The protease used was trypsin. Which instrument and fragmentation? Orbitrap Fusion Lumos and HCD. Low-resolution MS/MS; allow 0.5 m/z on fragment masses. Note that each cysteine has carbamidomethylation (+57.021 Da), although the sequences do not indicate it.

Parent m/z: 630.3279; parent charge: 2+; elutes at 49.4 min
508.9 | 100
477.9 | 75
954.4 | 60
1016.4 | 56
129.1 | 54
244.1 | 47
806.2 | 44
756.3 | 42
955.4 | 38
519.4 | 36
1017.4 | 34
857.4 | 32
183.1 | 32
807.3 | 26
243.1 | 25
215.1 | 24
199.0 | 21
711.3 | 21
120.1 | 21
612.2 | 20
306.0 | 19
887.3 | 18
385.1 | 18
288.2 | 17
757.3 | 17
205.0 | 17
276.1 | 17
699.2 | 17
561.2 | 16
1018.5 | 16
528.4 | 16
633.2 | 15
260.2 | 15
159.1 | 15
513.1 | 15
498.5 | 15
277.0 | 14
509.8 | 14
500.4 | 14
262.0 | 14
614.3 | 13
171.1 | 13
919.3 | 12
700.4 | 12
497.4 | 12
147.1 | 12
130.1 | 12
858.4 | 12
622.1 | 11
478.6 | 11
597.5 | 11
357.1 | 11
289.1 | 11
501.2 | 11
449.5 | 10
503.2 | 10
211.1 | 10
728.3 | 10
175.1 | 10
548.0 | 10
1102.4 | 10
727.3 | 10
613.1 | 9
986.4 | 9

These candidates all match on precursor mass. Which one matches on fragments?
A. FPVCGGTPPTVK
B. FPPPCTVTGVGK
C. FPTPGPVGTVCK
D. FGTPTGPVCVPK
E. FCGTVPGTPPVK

FGTPTGPVCVPK, candidate D.

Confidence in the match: confident, 99%
Marked peaks:
147.1 → y_1
244.1 → y_2
503.2 → y_4
699.2 → y_6
756.3 → y_7
857.4 → y_8
954.4 → y_9
477.9 → y_9^2
528.4 → y_10^2
205.0 → b_2
306.0 → b_3
561.2 → b_6
1016.4 → b_10
129.1 → y_1-H2O
519.4 → y_10-H2O^2
288.2 → b_3-H2O
385.1 → b_4-H2O
858.4 → y_8 13C
955.4 → y_9 13C
1017.4 → b_10 13C